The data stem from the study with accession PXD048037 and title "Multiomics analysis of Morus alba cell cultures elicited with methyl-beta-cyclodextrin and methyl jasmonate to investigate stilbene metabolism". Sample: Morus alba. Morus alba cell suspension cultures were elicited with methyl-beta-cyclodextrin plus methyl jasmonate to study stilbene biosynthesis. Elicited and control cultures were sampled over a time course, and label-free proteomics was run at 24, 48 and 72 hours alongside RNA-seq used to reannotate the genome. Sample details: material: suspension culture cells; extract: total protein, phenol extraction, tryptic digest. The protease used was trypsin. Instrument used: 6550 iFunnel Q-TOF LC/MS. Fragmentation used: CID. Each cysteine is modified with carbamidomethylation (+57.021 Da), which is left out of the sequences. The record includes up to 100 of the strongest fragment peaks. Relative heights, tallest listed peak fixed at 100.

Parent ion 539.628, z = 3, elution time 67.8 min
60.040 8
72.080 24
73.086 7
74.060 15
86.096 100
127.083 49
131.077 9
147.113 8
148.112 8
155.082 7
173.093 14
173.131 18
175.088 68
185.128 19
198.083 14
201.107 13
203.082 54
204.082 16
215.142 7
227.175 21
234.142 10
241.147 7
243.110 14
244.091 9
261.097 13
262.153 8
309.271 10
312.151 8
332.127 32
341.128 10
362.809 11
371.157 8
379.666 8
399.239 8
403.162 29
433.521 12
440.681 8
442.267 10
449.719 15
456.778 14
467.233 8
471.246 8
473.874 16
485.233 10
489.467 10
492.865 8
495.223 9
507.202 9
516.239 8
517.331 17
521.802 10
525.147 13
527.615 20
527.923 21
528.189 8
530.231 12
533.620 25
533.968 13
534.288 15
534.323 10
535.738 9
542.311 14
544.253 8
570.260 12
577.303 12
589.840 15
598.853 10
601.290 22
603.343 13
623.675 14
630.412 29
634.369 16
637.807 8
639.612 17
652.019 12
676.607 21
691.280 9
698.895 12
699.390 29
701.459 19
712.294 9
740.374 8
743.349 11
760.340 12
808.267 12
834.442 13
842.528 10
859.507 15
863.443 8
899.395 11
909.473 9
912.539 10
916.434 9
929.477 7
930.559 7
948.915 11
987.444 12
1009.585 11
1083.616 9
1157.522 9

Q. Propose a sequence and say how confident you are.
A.
  AMEAIGNAGTAIGILSK	high

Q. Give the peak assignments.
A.
147.113  y1
74.060  y1^2
234.142  y2
517.331  y5
630.412  y6
701.459  y7
859.507  y9
930.559  y10
203.082  b2
332.127  b3
403.162  b4
516.239  b5
916.434  b10
987.444  b11
912.539  y10-H2O
456.778  y10-H2O^2
1083.616  y12-H2O
542.311  y12-H2O^2
598.853  y13-H2O^2
634.369  y14-H2O^2
698.895  y15-H2O^2
699.390  y15-NH3^2
899.395  b10-NH3
175.088  a2
533.620  p-H2O^3
243.110  internal-GNA
86.096  imm. L/I

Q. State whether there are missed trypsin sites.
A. Zero.

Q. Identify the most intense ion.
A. The signal at m/z 86.096 is annotated imm. L/I: the immonium ion of leucine or isoleucine.